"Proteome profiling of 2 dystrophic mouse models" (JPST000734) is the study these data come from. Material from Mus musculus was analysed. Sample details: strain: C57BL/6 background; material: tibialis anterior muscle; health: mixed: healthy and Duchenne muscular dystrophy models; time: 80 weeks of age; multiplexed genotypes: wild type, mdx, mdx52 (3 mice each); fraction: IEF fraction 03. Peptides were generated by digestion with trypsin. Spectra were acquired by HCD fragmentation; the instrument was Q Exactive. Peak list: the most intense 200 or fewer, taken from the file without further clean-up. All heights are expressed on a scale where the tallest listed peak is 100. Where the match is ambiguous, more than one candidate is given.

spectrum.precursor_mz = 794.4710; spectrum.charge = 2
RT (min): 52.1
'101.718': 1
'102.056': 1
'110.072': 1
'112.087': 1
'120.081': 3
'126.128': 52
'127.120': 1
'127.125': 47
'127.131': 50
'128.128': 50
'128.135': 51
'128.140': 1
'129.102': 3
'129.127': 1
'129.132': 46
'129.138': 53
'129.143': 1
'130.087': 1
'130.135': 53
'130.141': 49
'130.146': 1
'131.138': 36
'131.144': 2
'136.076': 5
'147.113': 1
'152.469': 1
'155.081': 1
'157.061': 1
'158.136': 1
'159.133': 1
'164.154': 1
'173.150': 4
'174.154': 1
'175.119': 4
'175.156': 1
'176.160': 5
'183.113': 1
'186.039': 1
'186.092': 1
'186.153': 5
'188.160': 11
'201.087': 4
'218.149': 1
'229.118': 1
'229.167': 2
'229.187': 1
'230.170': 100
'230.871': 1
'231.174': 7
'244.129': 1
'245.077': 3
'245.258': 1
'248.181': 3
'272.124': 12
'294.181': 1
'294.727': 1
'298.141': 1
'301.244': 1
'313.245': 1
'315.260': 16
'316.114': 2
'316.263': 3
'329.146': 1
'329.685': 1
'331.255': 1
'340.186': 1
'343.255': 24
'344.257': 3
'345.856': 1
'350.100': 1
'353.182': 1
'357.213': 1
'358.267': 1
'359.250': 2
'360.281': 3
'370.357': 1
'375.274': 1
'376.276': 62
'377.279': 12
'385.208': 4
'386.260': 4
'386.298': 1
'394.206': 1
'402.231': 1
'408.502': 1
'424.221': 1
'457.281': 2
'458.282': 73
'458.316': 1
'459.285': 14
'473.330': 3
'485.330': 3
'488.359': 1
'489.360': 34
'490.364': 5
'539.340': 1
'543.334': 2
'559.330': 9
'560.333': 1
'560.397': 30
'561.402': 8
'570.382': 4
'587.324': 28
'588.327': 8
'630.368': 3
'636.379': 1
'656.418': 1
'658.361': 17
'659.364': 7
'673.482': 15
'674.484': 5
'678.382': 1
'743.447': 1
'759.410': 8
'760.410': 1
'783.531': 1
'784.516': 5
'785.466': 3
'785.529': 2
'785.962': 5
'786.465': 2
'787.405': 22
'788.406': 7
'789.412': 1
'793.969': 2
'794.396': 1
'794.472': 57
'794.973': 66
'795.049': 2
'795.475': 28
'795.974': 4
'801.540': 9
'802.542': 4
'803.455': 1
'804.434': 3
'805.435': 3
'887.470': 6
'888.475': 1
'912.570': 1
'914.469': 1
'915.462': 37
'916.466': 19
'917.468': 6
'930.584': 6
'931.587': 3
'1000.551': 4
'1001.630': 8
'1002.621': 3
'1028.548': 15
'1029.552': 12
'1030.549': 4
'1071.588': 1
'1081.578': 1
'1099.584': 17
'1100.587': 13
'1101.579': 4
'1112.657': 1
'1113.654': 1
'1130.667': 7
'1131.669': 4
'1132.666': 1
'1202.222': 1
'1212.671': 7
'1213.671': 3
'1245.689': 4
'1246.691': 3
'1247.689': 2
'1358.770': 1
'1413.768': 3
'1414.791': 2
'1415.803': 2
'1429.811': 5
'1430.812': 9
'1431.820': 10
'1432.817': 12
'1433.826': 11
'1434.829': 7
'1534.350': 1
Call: (+229.16)-LDEAEQLALK(+229.16) 50%; (+229.16)-LDEAEQIALK(+229.16) 50%
Precursor neutral mass: 1586.927 Da
Explained peaks under the best match:
* 376.276 = y1
* 489.360 = y2
* 560.397 = y3
* 673.482 = y4
* 801.540 = y5
* 930.584 = y6
* 1001.630 = y7
* 1130.667 = y8
* 1245.689 = y9
* 343.255 = b1
* 458.282 = b2
* 587.324 = b3
* 658.361 = b4
* 787.405 = b5
* 915.462 = b6
* 1028.548 = b7
* 1099.584 = b8
* 1212.671 = b9
* 358.267 = y1-H2O
* 359.250 = y1-NH3
* 784.516 = y5-NH3
* 912.570 = y6-H2O
* 457.281 = y6-NH3^2
* 1112.657 = y8-H2O
* 1081.578 = b8-H2O
* 315.260 = a1
* 559.330 = a3
* 630.368 = a4
* 759.410 = a5
* 887.470 = a6
* 1000.551 = a7
* 1071.588 = a8
* 785.466 = parent-H2O^2
* 785.962 = parent-NH3^2
* 794.472 = parent^2
* 201.087 = int(EA)
* 245.077 = int(DE)
* 316.114 = int(DEA)
* 329.146 = int(AEQ)
* 102.056 = Imm-E
* 230.170 = tag ion
* 126.128 = reporter
* 127.120 = reporter
* 127.125 = reporter
* 127.131 = reporter
* 128.128 = reporter
* 128.135 = reporter
* 128.140 = reporter
* 129.127 = reporter
* 129.132 = reporter
* 129.138 = reporter
* 129.143 = reporter
* 130.135 = reporter
* 130.141 = reporter
* 130.146 = reporter
* 131.138 = reporter
* 131.144 = reporter
* 231.174 = tag ion 13C
* 316.263 = a1 13C
* 344.257 = b1 13C
* 377.279 = y1 13C
* 459.285 = b2 13C
* 490.364 = y2 13C
* 560.333 = a3 13C
* 561.402 = y3 13C
* 588.327 = b3 13C
* 659.364 = b4 13C
* 674.484 = y4 13C
* 760.410 = a5 13C
* 786.465 = parent-NH3^2 13C
* 788.406 = b5 13C
* 789.412 = b5 13C2
* 794.973 = parent^2 13C
* 795.475 = parent^2 13C2
* 795.974 = parent^2 13C3
* 802.542 = y5 13C
* 888.475 = a6 13C
* 916.466 = b6 13C
* 917.468 = b6 13C2
* 931.587 = y6 13C
* 1029.552 = b7 13C
* 1030.549 = b7 13C2
* 1100.587 = b8 13C
* 1113.654 = y8-H2O 13C
* 1131.669 = y8 13C
* 1132.666 = y8 13C2
* 1213.671 = b9 13C
* 1246.691 = y9 13C
* 1247.689 = y9 13C2